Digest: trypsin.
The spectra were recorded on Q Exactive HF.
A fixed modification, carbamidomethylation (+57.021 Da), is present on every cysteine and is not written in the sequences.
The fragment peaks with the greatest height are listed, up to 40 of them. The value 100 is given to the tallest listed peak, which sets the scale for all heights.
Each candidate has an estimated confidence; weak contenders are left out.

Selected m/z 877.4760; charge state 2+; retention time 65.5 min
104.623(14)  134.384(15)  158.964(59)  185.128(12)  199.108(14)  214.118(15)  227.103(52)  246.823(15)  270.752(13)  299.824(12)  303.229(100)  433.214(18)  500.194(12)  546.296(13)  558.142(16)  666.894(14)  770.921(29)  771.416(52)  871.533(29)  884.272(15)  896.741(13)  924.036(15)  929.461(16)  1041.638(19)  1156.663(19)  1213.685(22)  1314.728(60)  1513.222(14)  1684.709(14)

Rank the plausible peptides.
VNPETGN(deam)GIVLLLSGNR
Certainty: confident

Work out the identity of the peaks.
433.21 → y4
546.30 → y5
871.53 → y8
1041.64 → y10
1156.66 → y11
1213.69 → y12
1314.73 → y13
770.92 → y15 2+
214.12 → b2
500.19 → internal-PETGN(deam)
771.42 → y15 2+ isotope

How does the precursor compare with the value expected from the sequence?
We calculate m/z 877.4758, so the error is +0.2 ppm.

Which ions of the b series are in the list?
b2.

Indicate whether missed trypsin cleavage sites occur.
Missed sites: 0.